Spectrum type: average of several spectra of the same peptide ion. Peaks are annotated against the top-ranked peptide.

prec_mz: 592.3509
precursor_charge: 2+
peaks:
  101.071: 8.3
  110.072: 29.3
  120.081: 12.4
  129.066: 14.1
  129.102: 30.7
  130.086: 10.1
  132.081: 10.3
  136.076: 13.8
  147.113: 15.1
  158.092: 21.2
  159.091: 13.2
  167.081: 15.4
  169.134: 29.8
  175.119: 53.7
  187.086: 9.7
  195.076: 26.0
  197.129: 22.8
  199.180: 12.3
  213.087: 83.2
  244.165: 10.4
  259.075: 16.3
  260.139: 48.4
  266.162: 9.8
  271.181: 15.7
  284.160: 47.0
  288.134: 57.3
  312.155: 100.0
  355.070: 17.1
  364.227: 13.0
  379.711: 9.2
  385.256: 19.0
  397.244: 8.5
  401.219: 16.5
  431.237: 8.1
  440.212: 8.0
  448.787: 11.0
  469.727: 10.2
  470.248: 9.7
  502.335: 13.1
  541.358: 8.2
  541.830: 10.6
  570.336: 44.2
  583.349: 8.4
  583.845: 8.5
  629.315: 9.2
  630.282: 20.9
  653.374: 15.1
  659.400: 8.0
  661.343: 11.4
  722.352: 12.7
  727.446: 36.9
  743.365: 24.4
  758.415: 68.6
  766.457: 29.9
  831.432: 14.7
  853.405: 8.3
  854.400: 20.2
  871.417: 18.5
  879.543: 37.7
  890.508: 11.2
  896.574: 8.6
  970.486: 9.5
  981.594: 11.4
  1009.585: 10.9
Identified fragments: 288.134 = b2; 175.119 = y1; 260.139 = a2; 879.543 = y7-17; 766.457 = y6-17; 158.092 = y1-17; 385.256 = y3; 401.219 = b3; 271.181 = y4^2; 653.374 = y5-17; 159.091 = imm(W); 981.594 = a8; 448.787 = y7^2; 1009.585 = b8; 541.830 = y8^2; 896.574 = y7; 583.845 = precursor-18^2+i; 583.349 = precursor-18^2; 541.358 = y4
Best hit: TWLLERPLR
Reliability: 99%
Modifications: none | Formula: C55H90N16O13 | Intensity explained: 30% | Bonds covered: 6 of 8 | Protein match: Acetate CoA-transferase subunit alpha (atoD, P76458) | Residues: 140-148 | Species: Escherichia coli

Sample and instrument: The sample analysed here came from Escherichia coli. The method of fragmentation was HCD.